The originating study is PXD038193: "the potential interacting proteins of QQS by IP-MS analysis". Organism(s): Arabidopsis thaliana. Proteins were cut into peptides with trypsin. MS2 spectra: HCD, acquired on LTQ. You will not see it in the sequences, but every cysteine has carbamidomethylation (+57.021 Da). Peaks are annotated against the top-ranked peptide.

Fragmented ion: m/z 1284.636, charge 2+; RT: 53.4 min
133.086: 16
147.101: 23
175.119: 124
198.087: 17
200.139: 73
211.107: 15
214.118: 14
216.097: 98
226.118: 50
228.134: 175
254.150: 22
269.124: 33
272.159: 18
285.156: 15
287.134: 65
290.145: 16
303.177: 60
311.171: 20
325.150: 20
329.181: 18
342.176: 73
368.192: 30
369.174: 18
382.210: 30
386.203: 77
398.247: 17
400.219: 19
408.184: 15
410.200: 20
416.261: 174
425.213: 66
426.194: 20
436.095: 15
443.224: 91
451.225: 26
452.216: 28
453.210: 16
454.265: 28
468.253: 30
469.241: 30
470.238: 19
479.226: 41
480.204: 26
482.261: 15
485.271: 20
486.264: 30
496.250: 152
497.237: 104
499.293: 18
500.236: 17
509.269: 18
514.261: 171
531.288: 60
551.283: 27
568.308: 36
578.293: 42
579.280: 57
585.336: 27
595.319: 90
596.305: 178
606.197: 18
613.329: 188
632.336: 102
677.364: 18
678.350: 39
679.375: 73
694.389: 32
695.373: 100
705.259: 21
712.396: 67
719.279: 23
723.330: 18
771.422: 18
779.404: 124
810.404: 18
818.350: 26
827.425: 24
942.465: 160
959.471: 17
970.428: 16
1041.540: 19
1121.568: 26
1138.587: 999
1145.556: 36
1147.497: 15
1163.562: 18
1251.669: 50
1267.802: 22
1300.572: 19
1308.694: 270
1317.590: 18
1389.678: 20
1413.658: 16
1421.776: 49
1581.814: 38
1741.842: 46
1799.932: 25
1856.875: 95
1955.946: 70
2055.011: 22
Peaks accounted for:
1138.587,y9
1308.694,y11
613.329,b6
596.305,b6-NH3
228.134,b2
416.261,y3
514.261,b5
942.465,y7
496.250,b5-H2O
779.404,y6
175.119,y1
497.237,b5-NH3
632.336,y5
695.373,b7-NH3
216.097,internal NT
1856.875,y15
443.224,b4
595.319,b6-H2O
386.203,internal NTAV
200.139,a2
342.176,b3
1955.946,y16
712.396,b7
425.213,b4-H2O
287.134,internal NTA
531.288,y4
303.177,y2
1251.669,y10
1421.776,y12
1741.842,y14
1581.814,y13
269.124,internal NTA-H2O
694.389,b7-H2O
486.264,a5
585.336,a6
1121.568,y9-NH3
827.425,b8
254.150,internal TAV-H2O
2055.011,y17
311.171,internal LNT-H2O
325.150,b3-NH3
426.194,b4-NH3
1041.540,y8
1300.572,b12-NH3
400.219,internal LNTA
1317.590,b12
329.181,internal LNT
810.404,b8-NH3
272.159,internal TAV
723.330,internal PVYFTD
198.087,internal NT-H2O
1413.658,b13-NH3
970.428,b9-NH3
211.107,b2-NH3
436.095,internal DCC
Candidate sequences:
- NLNTAVVDCCIGIPVYFTDLQR: 99%
Mods: only the fixed ones | Chemical formula: C112H178N30O35S2 | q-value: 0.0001 | Residues the ladder does not order: N1-L2